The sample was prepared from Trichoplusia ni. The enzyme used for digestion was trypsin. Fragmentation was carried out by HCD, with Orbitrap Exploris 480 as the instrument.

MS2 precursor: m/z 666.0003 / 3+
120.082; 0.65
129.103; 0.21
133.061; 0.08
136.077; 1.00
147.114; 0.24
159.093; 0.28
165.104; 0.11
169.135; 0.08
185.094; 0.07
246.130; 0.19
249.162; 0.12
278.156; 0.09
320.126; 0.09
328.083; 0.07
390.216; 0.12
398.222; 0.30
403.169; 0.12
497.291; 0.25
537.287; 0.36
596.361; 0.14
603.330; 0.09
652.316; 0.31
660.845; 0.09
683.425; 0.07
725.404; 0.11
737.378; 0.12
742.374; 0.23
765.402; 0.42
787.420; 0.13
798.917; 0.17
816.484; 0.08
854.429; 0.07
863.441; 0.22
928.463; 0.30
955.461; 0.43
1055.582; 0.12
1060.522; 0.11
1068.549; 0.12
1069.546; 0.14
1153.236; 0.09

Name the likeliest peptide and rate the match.
IFHVVEDDLYIDFGWK, 0.99

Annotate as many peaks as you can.
120.082  immonium F
129.103  y1-H2O
136.077  immonium Y
147.114  y1
159.093  immonium W
320.126  internal DFG
390.216  y3
398.222  b3
497.291  b4
537.287  y4
596.361  b5
652.316  y5
725.404  b6
765.402  y6
928.463  y7
955.461  b8
1068.549  b9
1069.546  b9 isotope